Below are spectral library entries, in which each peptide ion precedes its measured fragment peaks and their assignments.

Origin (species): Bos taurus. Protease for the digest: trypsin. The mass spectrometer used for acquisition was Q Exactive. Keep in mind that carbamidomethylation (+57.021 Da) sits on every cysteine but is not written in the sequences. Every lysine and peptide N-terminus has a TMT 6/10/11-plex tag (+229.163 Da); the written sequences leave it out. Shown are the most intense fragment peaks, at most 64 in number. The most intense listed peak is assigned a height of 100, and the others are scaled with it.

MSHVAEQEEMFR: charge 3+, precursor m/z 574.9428
101.071 7 Q immonium
102.055 8 E immonium
110.071 61 H immonium
111.055 6
120.081 11 F immonium
136.076 6
143.118 5
158.092 6 y1-NH3
173.150 5
175.119 21 y1
176.160 5
201.087 5 int(AE)
230.170 100 tag ion
248.181 22
270.151 7
273.212 5
279.157 82
280.156 5
293.154 54 b3++
301.208 8
305.160 7 y2-NH3
315.259 17
322.187 6 y2
328.692 6
342.688 18 b4++
343.253 20
361.210 16 b1
376.276 19
378.205 9 b5++
420.246 6 a2
426.754 16
430.233 7 b2-H2O
442.322 5
442.726 7 b6++
448.242 39 b2
453.228 12 y3
490.319 8
491.322 11
544.332 5
557.306 19 a3
567.286 6 b3-H2O
582.271 12 y4
585.301 67 b3
643.396 6
657.419 7
684.369 7 b4
706.418 5
711.313 13 y5
772.449 5
782.940 9
784.448 12
784.946 14
804.477 9
805.475 20
822.347 9 y6-NH3
823.339 5
839.375 13 y6
871.509 7
918.560 6
950.395 6 y7-H2O
968.409 15 y7
989.600 18
990.600 31
1039.451 27 y8
How sure: 99%

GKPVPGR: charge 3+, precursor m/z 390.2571
110.071 3
112.087 15 R-NH3 immonium
113.071 3
115.086 8
116.070 9
134.076 3
149.023 6
155.081 10
156.122 3
158.092 16 y1-NH3
169.134 9
172.108 12
173.092 4
175.119 61 y1
188.159 5
215.113 9 y2-NH3
230.170 38 tag ion
232.140 3 y2
269.161 10
287.006 4
287.192 6 b1
304.218 5
308.731 27
312.167 42 y3-NH3
322.729 49 b2++
329.194 30 y3
329.232 4
355.071 6
357.070 7
357.258 3
371.255 5 b3++
406.291 7
406.791 64
415.286 4
420.288 6
420.789 66 b4++
428.261 3 y4
441.789 4 y6++
470.300 19
483.829 6
487.322 6
497.311 5
497.824 22 b6++
498.813 9
505.819 54
506.319 100
519.820 3
522.322 4
525.314 30 y5
536.834 3
654.449 4
655.449 6
657.458 6
682.444 3
683.447 8
835.481 4
837.501 4
842.496 4
852.502 10
854.504 17
855.518 9
856.507 12
858.523 17
860.517 8
How sure: 99%

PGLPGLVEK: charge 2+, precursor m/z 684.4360
101.071 7
102.055 5 E immonium
110.071 35
114.127 4
120.081 30
133.043 7
136.076 20
155.081 4
158.092 4
159.092 7
173.128 3
173.149 5
175.119 17
175.156 5
176.159 6
185.092 4
186.153 3
188.159 8
213.086 9
226.118 6
229.168 3
230.170 100 tag ion
233.129 4
240.097 7
248.180 22
288.203 7
317.204 3
325.184 4
331.218 10
353.181 9
359.031 4
359.212 27
376.275 45 y1
384.244 17 b2
388.241 3
444.307 4
456.272 3
458.286 4
469.333 18 a3
470.342 4
473.335 12
487.307 4 y2-H2O
497.327 25 b3
505.318 10 y2
556.326 9
569.384 3
570.381 39
571.369 8
572.323 4
584.323 28
604.387 7 y3
655.396 12
754.439 3
772.441 5
863.570 4
871.544 33 y6
1024.623 3 y8-NH3
1138.719 4
1209.742 10
1210.749 15
1211.731 8
1212.758 6
1213.746 6
1288.626 5
How sure: 99%

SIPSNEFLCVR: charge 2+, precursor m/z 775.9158
101.071 5
102.055 9 E immonium
110.071 37
112.087 6 R-NH3 immonium
116.070 5
120.081 36 F immonium
133.043 14 C(cam) immonium
136.076 28
158.092 7 y1-NH3
159.091 5
169.133 4
173.128 4
173.150 6
175.119 38 y1
175.156 9
185.092 6
188.159 9
230.170 100 tag ion
245.181 31
248.181 47
257.160 6 y2-NH3
274.186 5 y2
289.207 15 a1
299.192 6
300.117 7
317.202 68 b1
329.238 6
376.275 20
386.259 10
402.291 29 a2
412.276 5 b2-H2O
417.194 6 y3-NH3
428.177 7 int(PSNE)
429.165 5
430.286 41 b2
447.312 5
456.800 6
471.348 6
473.330 13
575.243 5 int(PSNEF)
576.298 15
675.364 6
683.426 6
689.376 6
694.371 11 y5
728.410 5 b5
730.411 5
760.409 9
762.402 6
767.413 5
849.434 11
857.454 15 b6
1004.535 9 b7
1018.542 4
1047.557 4
1084.591 5
1121.538 54 y9
1234.616 6 y10
1321.646 7
1352.664 5
1376.672 5
1392.692 8
1393.692 22
1396.711 16
How sure: 99%